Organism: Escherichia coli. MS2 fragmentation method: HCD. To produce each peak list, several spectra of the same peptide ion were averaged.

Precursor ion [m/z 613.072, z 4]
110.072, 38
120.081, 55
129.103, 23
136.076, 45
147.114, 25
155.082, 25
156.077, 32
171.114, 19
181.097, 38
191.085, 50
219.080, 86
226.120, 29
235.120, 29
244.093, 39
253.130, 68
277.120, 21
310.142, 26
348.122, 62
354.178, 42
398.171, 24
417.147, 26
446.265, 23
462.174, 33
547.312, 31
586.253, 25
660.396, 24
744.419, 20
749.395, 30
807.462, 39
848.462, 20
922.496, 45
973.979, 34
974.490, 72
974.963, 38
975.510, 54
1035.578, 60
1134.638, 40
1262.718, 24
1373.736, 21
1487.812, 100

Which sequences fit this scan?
{"SLATKM(+15.99)AENPQQVLDFLTDLAK": "99%"}

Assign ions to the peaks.
1487.812 → y13
348.122 → int(M(+15.99)AE)
1035.578 → y9
120.081 → Imm-F
922.496 → y8
354.178 → int(PQQ)
1134.638 → y10
807.462 → y7
462.174 → int(M(+15.99)AEN)
547.312 → y5
147.114 → y1
660.396 → y6
1262.718 → y11
129.103 → y1-H2O
446.265 → y4
1373.736 → y12-NH3
744.419 → y13^2+